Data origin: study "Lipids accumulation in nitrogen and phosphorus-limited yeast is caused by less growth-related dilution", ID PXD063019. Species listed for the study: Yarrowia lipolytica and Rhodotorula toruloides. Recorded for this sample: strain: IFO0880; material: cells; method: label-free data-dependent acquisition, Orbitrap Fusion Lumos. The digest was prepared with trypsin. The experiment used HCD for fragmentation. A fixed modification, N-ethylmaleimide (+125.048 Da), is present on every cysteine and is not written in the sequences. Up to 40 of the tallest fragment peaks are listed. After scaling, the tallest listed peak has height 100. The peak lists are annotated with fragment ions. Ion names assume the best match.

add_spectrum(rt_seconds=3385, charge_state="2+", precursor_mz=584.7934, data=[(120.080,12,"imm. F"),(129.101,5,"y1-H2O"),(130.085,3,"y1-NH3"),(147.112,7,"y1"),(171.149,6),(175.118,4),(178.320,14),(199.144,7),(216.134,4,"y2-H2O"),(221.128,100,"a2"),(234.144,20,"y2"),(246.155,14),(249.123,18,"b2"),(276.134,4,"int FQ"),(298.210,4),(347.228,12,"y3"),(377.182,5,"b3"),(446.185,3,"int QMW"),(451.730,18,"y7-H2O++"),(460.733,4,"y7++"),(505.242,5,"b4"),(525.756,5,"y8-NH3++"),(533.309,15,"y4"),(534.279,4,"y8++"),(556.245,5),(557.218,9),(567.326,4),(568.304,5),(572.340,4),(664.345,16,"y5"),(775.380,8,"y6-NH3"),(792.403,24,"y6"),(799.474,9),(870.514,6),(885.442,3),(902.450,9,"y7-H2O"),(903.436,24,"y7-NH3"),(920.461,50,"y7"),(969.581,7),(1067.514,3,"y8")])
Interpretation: TFQQMWISK - 0.99
Molecular formula: C54H81N13O14S; Matched intensity: 79%; Backbone bonds with an ion: 8 of 8; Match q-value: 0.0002; Observed mass: 1167.572 Da; Peptide ends: one end was not made by the enzyme